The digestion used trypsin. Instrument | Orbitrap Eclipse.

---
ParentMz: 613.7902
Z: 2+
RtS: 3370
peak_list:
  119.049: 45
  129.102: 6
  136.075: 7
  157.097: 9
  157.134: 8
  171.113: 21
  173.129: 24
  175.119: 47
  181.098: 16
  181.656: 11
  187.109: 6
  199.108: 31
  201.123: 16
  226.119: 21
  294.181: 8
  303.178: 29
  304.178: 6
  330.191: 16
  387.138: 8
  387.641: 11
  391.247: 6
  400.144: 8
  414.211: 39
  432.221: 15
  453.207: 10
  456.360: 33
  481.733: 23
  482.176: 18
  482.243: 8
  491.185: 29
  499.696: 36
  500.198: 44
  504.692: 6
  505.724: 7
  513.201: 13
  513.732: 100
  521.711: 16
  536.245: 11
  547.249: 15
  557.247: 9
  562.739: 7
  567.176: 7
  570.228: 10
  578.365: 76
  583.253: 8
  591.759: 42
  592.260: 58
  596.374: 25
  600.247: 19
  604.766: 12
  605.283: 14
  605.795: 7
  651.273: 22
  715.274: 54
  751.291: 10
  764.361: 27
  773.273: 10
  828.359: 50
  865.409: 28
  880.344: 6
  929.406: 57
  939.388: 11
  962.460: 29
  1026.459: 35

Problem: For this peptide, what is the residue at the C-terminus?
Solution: Residue: arginine (R).

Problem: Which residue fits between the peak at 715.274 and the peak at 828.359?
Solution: The two peaks differ by 113.085; this matches leucine or isoleucine (L/I), residue mass 113.084.

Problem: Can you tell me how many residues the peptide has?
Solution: 10 residues.

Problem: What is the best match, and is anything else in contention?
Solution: LSPTIDM[Oxidation]YDR - 99%

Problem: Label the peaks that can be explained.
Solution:
| m/z | ion |
|---|---|
| 136.08 | immonium Y |
| 173.13 | a2 |
| 175.12 | y1 |
| 201.12 | b2 |
| 453.21 | y3 |
| 481.73 | y8-CH4SO²⁺ |
| 513.73 | y8²⁺ |
| 536.25 | y4-CH4SO |
| 557.25 | y9²⁺ |
| 600.25 | y4 |
| 605.28 | precursor-NH3²⁺ |
| 651.27 | y5-CH4SO |
| 715.27 | y5 |
| 764.36 | y6-CH4SO |
| 828.36 | y6 |
| 865.41 | y7-CH4SO |
| 929.41 | y7 |
| 962.46 | y8-CH4SO |
| 1026.46 | y8 |